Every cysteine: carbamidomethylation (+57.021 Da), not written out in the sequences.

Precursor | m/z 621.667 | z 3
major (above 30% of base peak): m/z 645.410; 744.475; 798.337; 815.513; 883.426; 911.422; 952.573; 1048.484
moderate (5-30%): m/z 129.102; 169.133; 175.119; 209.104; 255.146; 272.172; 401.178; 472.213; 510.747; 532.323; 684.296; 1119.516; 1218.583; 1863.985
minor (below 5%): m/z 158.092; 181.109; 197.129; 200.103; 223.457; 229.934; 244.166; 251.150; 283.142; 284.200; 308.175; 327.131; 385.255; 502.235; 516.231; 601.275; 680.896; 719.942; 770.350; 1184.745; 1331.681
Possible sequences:
- REDAPDNLHAVIFLPR	99%
Modified residues: none
Chemical formula: C83H131N25O24
Calculated mass: 1861.9799 Da
Matched intensity: 89%
Taxon: Nitrososphaera viennensis
Order not shown by the fragments: R1-D3, P5-D6
Fragment ions: {"175.12": "y1", "272.17": "y2", "385.26": "y3", "532.32": "y4", "645.41": "y5", "744.48": "y6", "815.51": "y7", "952.57": "y8", "401.18": "b3", "472.21": "b4", "684.30": "b6", "798.34": "b7", "911.42": "b8", "1048.48": "b9", "1119.52": "b10", "1218.58": "b11", "1331.68": "b12", "158.09": "y1-NH3", "255.15": "y2-NH3", "516.23": "b9-NH3++", "883.43": "a8", "181.11": "HA-CO internal", "209.10": "HA internal", "251.15": "LH internal", "327.13": "PDN internal"}

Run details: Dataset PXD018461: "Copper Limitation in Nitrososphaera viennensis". Sample species: Nitrososphaera viennensis EN76. The study examines how the soil ammonia-oxidizing archaeon Nitrososphaera viennensis responds to copper limitation induced by the chelator TETA. Transcriptomics compared copper-limited and copper-replete cultures. Proteomics covered only two copper-limited cultures harvested on day 13, with no control proteomes. Conditions of this sample: strain: EN76; material: cells; treatment: copper limitation (TETA chelator); time: 13 days; extract: TRIzol protein extract. Proteins were digested with trypsin. The mass spectrometer used for acquisition was Q Exactive Plus. Fragments with a clear isotope pattern were recalculated as singly charged ions.